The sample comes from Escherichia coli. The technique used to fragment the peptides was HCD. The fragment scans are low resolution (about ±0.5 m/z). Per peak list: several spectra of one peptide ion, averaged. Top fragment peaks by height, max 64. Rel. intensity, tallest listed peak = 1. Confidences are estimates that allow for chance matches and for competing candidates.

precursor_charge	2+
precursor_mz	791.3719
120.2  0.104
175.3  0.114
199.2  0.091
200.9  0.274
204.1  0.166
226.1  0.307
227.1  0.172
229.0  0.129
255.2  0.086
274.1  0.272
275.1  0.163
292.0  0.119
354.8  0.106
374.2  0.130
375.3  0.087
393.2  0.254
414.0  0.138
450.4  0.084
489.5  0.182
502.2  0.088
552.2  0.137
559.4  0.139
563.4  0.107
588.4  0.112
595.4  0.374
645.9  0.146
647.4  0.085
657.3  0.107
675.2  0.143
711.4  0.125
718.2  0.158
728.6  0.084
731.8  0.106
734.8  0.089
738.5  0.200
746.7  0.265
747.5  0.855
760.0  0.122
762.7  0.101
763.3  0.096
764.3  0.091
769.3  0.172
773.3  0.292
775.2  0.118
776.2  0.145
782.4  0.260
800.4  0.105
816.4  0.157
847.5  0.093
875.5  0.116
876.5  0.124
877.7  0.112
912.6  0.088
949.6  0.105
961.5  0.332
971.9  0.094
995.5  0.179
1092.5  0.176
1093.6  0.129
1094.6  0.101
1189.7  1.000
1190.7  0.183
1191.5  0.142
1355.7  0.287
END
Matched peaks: y2 = 204.1; y4 = 374.2; y5 = 489.5; y6 = 675.2; y7 = 776.2; y8 = 847.5; y9 = 961.5; y10 = 1092.5; y11 = 1189.7; y11++ = 595.4; y12++ = 645.9; b3 = 292.0; b4 = 393.2; y6-H2O = 657.3; b3-H2O = 274.1; b7-NH3 = 718.2; prec-H2O++ = 782.4; F immonium = 120.2; y11 13C = 1190.7
Matches:
1. GSFTPMNATWDVAGK (99%)
Calculated mass: 1580.7293 Da
Explained intensity: 39%
Cleavages seen: 10 of 14
Species: Escherichia coli